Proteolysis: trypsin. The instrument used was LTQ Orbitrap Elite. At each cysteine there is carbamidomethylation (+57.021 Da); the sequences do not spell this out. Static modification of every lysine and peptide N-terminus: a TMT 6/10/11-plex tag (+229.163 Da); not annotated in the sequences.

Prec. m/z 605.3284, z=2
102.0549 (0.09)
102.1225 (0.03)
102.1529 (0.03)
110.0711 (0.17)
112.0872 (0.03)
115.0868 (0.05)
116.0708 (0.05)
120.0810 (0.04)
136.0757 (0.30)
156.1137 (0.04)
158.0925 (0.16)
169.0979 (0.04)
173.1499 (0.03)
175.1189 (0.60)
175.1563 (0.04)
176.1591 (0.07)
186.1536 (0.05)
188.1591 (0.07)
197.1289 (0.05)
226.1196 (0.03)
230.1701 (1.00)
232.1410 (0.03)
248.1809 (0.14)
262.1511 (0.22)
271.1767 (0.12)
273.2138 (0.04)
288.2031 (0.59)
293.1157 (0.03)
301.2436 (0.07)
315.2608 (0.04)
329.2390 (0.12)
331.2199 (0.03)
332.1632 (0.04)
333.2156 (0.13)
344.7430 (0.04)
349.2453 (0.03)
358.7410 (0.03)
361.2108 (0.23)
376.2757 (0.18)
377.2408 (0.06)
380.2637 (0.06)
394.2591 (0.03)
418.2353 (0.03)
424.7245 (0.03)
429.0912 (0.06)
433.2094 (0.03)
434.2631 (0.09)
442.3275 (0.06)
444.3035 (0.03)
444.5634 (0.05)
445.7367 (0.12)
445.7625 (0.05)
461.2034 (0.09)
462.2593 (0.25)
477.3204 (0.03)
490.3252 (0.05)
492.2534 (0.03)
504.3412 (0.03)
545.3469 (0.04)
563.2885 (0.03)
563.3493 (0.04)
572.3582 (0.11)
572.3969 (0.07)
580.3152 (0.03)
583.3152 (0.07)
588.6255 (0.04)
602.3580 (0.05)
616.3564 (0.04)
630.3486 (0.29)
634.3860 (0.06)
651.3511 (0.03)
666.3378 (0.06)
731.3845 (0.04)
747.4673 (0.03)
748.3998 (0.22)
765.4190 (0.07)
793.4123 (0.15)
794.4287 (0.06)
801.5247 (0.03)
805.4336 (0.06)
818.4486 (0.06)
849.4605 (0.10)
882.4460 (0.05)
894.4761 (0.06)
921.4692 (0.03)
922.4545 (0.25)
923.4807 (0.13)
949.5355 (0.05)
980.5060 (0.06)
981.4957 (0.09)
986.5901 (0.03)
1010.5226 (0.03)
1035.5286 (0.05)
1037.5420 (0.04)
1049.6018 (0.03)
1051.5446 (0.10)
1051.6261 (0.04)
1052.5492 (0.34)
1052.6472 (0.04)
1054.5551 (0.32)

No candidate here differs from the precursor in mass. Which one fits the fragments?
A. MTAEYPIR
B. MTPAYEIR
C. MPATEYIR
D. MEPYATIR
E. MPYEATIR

B, MTPAYEIR.

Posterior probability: 99%
Explained peaks: immonium E at 102.0549, immonium R-17 at 112.0872, immonium Y at 136.0757, y1-17 at 158.0925, y1 at 175.1189, intact tag at 230.1701, y2-17 at 271.1767, y2 at 288.2031, int(PAY) at 332.1632, a1 at 333.2156, b1 at 361.2108, int(TPAY) at 433.2094, a2 at 434.2631, int(PAYE) at 461.2034, b2 at 462.2593, y4-17 at 563.2885, y4 at 580.3152, a4 at 602.3580, b4 at 630.3486, y5 at 651.3511, y6 at 748.3998, a5 at 765.4190, b5 at 793.4123, b6 at 922.4545